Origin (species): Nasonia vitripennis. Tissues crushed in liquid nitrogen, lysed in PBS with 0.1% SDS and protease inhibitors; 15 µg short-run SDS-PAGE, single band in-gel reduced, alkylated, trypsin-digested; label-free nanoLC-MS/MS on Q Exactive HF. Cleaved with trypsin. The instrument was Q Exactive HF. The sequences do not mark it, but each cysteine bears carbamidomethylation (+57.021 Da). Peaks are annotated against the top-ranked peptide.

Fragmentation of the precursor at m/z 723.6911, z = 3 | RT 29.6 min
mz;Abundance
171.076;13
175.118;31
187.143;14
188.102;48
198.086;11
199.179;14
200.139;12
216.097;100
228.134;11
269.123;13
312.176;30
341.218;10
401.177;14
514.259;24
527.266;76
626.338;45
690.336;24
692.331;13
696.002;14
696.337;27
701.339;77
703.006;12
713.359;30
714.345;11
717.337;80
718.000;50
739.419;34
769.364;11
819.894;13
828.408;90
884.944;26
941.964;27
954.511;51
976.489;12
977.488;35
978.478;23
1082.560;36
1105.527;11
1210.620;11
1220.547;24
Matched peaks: y1 = 175.12 | y2 = 312.18 | y4 = 527.27 | y5 = 626.34 | y6 = 739.42 | y8 = 954.51 | y9 = 1082.56 | y10 = 1210.62 | y12++ = 713.36 | y14++ = 828.41 | y15++ = 884.94 | y16++ = 941.96 | y17++ = 977.49 | b2 = 216.10 | b4 = 401.18 | b5 = 514.26 | y13-NH3++ = 769.36 | y14-NH3++ = 819.89 | b2-H2O = 198.09 | b3-H2O = 269.12 | a2 = 188.10 | int(NI-CO) = 200.14 | int(NI) = 228.13 | int(QLV) = 341.22
Putative peptide: NTANITESQQQSQLVSQHR
Confidence: 99%
Close rivals: none in contention
Modifications: none
Formula: C87H145N31O34
Calculated mass: 2168.0570 Da
Cleavages seen: 13 of 18
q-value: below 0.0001
Protein: TATA-binding protein-associated factor 172 (A0A7M7H3F1)
Residues: 1689-1707
Taxon: Nasonia vitripennis
Measured neutral mass: 2168.051 Da
Stretches of unproven order: N1-T2, T6-E7, S8-Q9, S12-Q13, S16-Q17